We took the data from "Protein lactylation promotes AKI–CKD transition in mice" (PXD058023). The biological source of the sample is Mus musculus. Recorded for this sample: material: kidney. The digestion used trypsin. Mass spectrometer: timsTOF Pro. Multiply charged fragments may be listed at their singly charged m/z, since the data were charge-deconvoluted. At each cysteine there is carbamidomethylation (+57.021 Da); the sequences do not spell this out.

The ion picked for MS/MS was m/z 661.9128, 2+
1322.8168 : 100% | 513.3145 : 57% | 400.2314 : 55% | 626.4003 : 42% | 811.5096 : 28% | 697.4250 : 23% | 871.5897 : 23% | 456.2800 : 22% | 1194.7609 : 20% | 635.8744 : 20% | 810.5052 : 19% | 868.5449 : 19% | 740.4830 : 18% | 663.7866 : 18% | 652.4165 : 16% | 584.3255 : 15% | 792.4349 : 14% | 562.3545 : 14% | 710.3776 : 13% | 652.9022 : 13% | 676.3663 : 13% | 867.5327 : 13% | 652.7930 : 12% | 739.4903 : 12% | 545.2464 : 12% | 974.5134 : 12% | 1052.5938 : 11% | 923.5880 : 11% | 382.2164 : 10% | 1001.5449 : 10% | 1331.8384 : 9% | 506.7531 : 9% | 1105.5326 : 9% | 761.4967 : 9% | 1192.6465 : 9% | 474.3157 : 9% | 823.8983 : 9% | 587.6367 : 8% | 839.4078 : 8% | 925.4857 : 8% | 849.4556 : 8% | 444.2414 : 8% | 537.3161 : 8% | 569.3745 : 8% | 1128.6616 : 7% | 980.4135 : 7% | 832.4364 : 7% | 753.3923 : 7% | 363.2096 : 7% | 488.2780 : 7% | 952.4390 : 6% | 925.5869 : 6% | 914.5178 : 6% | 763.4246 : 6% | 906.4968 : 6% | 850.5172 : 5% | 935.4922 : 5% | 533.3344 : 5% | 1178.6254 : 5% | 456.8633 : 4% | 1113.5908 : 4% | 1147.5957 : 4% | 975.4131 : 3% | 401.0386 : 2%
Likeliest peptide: AGLK[hydroxyisobutyryl]QIIIPQR
How sure: 0.90
PTMs: hydroxyisobutyrylation on K4; Matched intensity: 44%; Backbone bonds with an ion: 6 of 10; Precursor neutral mass: 1321.811 Da; Order not shown by the fragments: A1-G2, L3-K4, P9-R11
Labelled peaks:
400.2314 y3
456.2800 b4
513.3145 y4
626.4003 y5
652.9022 prec-18^2
697.4250 b6
739.4903 y6
810.5052 b7
850.5172 y7-17
867.5327 y7
923.5880 b8
1194.7609 y9
1322.8168 prec